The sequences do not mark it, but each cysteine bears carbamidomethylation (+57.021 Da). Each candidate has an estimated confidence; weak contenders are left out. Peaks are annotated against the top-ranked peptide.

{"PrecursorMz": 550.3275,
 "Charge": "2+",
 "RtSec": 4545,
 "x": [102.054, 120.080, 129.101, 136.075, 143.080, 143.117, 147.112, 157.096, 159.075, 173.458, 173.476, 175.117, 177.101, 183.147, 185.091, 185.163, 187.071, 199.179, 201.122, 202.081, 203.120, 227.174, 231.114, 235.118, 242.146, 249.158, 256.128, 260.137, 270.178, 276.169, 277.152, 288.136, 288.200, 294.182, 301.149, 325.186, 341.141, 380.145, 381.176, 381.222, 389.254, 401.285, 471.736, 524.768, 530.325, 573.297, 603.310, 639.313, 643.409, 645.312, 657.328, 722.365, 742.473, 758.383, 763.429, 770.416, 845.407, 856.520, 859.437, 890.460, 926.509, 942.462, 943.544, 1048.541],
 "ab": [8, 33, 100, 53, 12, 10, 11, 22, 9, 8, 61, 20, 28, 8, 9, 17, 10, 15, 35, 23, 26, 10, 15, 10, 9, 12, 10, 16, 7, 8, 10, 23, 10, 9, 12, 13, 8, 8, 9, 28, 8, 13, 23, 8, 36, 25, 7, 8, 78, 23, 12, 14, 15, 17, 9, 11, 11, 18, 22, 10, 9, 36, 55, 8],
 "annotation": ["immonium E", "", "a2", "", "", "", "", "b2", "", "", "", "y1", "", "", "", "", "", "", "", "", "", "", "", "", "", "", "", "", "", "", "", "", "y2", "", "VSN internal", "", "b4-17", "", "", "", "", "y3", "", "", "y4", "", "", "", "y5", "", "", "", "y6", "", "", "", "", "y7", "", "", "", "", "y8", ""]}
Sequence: GVSNVLEILR
Match probability: 99%
Chemical formula: C48H86N14O15
Precursor mass error: +0.7 ppm
Matched intensity: 32%
Bond coverage: 8 of 9
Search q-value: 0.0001
Measured neutral mass: 1098.640 Da
Residues the ladder does not order: G1-V2

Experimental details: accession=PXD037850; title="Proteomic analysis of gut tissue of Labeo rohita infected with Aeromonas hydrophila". Species: Labeo rohita. Recorded for this sample: material: intestine tissue; treatment: vehicle (PBS injection); time: 48 hours post infection. Cleaved with trypsin. Acquisition: HCD on Orbitrap Fusion.